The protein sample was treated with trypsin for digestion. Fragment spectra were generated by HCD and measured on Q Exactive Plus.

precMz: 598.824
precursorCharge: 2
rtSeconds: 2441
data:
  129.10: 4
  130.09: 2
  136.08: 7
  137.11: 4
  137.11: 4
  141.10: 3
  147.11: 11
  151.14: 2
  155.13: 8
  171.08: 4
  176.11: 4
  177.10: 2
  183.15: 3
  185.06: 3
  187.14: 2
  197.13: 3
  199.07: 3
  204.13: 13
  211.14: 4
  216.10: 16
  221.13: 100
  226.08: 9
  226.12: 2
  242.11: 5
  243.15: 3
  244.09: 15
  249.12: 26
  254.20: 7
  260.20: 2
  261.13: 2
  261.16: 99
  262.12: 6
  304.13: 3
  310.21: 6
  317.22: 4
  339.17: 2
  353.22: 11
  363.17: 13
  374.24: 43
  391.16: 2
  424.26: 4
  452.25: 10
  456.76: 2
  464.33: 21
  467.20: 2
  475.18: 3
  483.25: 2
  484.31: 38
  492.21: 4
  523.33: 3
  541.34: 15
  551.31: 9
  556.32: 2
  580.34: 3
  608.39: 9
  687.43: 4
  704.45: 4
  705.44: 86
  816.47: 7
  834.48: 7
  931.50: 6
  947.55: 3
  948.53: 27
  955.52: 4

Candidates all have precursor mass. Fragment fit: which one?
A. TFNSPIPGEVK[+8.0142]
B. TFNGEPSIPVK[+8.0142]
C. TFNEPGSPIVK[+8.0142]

TFNEPGSPIVK[+8.0142], option C.

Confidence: 0.99
Peak identities: y1 at 155.13 | y2 at 254.20 | y4 at 464.33 | y6 at 608.39 | y7 at 705.44 | y7^2 at 353.22 | y8 at 834.48 | y9 at 948.53 | b2 at 249.12 | b3 at 363.17 | b4 at 492.21 | y7-H2O at 687.43 | y8-H2O at 816.47 | y9-NH3 at 931.50 | b4-NH3 at 475.18 | a2 at 221.13 | internal PI-CO at 183.15 | internal PI at 211.14 | internal NE-CO at 216.10 | internal NE-H2O at 226.08 | internal PGS at 242.11 | internal NE at 244.09 | internal FN at 262.12 | internal PIV at 310.21 | internal PGSP at 339.17 | internal FNE at 391.16 | internal PGSPI at 452.25